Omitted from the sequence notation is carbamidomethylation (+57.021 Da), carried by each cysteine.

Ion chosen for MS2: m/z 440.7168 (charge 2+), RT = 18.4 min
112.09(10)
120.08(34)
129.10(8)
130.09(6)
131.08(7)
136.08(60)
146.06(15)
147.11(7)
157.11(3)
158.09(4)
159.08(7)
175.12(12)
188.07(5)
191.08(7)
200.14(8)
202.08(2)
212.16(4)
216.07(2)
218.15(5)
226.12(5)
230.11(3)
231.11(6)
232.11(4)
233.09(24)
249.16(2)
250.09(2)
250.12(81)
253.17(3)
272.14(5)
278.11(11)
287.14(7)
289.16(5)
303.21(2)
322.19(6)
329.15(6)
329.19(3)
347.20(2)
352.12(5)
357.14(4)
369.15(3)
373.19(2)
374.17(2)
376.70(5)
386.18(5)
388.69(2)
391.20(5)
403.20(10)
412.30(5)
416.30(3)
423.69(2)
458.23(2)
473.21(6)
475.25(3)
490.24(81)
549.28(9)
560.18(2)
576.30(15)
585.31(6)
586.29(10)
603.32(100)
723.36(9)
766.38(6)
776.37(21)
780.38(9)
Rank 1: NYLSNNR (confident, 99%)
Mods: none; Theoretical neutral mass: 879.4199 Da; Precursor mass error: -0.9 ppm; Explained intensity: 60%; Backbone bonds with an ion: 6 of 6; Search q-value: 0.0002; Source protein: Aspartate--tRNA ligase (aspS, Q183H4); Location: 158-164
Identified fragments:
112.09(10) = Imm-R-17
120.08(34) = ?
129.10(8) = ?
130.09(6) = ?
131.08(7) = ?
136.08(60) = Imm-Y
146.06(15) = ?
147.11(7) = ?
157.11(3) = y1-18
158.09(4) = y1-17
159.08(7) = ?
175.12(12) = y1
188.07(5) = ?
191.08(7) = ?
200.14(8) = ?
202.08(2) = int. SN
212.16(4) = ?
216.07(2) = ?
218.15(5) = ?
226.12(5) = ?
230.11(3) = ?
231.11(6) = ?
232.11(4) = ?
233.09(24) = ?
249.16(2) = ?
250.09(2) = ?
250.12(81) = a2
253.17(3) = ?
272.14(5) = y2-17
278.11(11) = b2
287.14(7) = ?
289.16(5) = y2
303.21(2) = ?
322.19(6) = ?
329.15(6) = ?
329.19(3) = ?
347.20(2) = ?
352.12(5) = ?
357.14(4) = ?
369.15(3) = ?
373.19(2) = b3-18
374.17(2) = b3-17
376.70(5) = ?
386.18(5) = y3-17
388.69(2) = ?
391.20(5) = b3
403.20(10) = y3
412.30(5) = ?
416.30(3) = ?
423.69(2) = ?
458.23(2) = ?
473.21(6) = y4-17
475.25(3) = ?
490.24(81) = y4
549.28(9) = ?
560.18(2) = ?
576.30(15) = ?
585.31(6) = y5-18
586.29(10) = y5-17
603.32(100) = y5
723.36(9) = ?
766.38(6) = y6
776.37(21) = ?
780.38(9) = ?

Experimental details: The specimen is from Clostridioides difficile 630. Experimental condition: strain: 630; material: spores; extract: total spore proteins, urea 8 M. The protease here was trypsin. Instrument: Q Exactive HF; fragmentation: HCD.